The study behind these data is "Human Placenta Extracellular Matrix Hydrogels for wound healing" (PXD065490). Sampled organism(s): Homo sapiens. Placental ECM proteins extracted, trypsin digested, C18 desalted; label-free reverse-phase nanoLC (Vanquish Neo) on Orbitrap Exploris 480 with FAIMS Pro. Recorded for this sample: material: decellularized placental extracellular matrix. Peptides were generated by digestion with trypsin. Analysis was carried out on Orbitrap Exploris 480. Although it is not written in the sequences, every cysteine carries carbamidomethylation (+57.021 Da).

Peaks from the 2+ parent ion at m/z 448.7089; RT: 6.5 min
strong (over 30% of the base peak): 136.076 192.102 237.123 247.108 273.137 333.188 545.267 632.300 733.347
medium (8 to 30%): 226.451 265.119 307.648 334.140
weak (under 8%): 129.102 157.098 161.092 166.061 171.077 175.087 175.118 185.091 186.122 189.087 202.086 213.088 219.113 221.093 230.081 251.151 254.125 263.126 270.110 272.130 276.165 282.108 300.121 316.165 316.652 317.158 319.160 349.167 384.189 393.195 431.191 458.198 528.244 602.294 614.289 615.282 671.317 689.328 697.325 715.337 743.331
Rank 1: YTSPDGTR
Match confidence: near certain
Modifications: none
Elemental formula: C37H57N11O15
Theoretical neutral mass: 895.4036 Da
Intensity explained: 80%
Bonds covered: 6 of 7
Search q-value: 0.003
Precursor neutral mass: 895.403 Da
Order not shown by the fragments: P4-D5
Ion assignments: y1 (175.118) | y2 (276.165) | y3 (333.188) | y5 (545.267) | y5++ (273.137) | y6 (632.300) | y6++ (316.652) | y7 (733.347) | b2 (265.119) | y3-NH3 (316.165) | y5-NH3 (528.244) | y6-H2O (614.289) | y6-H2O++ (307.648) | y7-H2O (715.337) | b2-H2O (247.108) | b3-H2O (334.140) | b4-H2O (431.191) | a2 (237.123) | int SP-CO (157.098) | int TS-CO (161.092) | int TS-H2O (171.077) | int SP (185.091) | int TS (189.087) | int PD (213.088) | int PDG (270.110) | int SPD-H2O (282.108) | int SPD (300.121) | Y immonium (136.076)